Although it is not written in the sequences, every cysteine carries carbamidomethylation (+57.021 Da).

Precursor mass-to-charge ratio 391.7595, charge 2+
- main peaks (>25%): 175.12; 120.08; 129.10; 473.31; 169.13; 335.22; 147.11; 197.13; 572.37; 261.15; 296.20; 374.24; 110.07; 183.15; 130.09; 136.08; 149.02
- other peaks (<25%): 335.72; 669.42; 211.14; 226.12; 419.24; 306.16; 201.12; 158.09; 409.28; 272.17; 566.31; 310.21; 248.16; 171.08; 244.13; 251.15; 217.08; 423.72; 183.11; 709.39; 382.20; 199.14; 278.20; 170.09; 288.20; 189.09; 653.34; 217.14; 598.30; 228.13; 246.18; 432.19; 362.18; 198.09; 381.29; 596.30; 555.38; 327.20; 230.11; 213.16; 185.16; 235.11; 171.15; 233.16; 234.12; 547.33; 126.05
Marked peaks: y1 (147.11), y2 (261.15), y3 (374.24), y4 (473.31), y5 (572.37), y6 (669.42), y6^2 (335.22), b2 (211.14), b3 (310.21), b4 (409.28), y1-H2O (129.10), y1-NH3 (130.09), y2-NH3 (244.13), a2 (183.15), a4 (381.29), internal PVV (296.20), internal VLN (327.20)
Assignment: LPVVLNK (0.99)
Calculated monoisotopic mass: 781.5062 Da; Mass error: -2.2 ppm; Bonds covered: 6 of 6; Protein: AP-2 complex subunit alpha (DPMN_008037, A0A9D4MXL7); Position in protein: 846-852; Neutral mass: 781.504 Da; Order taken from the database: none

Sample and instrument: The sample comes from Dreissena rostriformis bugensis. Sample details: material: digestive gland. Digestion protease: trypsin. Acquisition was done on Q Exactive HF-X.